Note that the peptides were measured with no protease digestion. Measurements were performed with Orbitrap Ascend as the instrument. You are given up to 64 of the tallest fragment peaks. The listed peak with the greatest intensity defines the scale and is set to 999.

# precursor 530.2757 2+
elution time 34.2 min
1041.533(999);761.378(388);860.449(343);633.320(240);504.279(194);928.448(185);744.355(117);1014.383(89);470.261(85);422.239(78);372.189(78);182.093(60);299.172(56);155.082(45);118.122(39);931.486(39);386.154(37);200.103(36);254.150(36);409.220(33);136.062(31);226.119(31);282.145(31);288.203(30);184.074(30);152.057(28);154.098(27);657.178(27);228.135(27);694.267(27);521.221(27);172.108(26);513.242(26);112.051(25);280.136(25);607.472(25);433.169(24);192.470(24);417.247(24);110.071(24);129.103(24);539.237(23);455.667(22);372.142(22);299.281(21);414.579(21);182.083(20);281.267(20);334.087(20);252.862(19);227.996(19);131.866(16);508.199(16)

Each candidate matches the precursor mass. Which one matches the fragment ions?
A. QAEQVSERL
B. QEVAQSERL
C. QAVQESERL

Choose C, QAVQESERL. How many b and y ions match? 7 for A, 5 for B and 10 for C.

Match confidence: high, 99%
What each peak is:
- y6, 761.378
- y7, 860.449
- y5, 633.320
- y4, 504.279
- b8, 928.448
- y6-NH3, 744.355
- y6-H2O^2+, 372.189
- b2-H2O, 182.093
- b3, 299.172
- y8, 931.486
- b2, 200.103
- b4-H2O, 409.220
- b3-NH3, 282.145
- y2, 288.203
- internal VQ, 228.135
- a2, 172.108
- y3, 417.247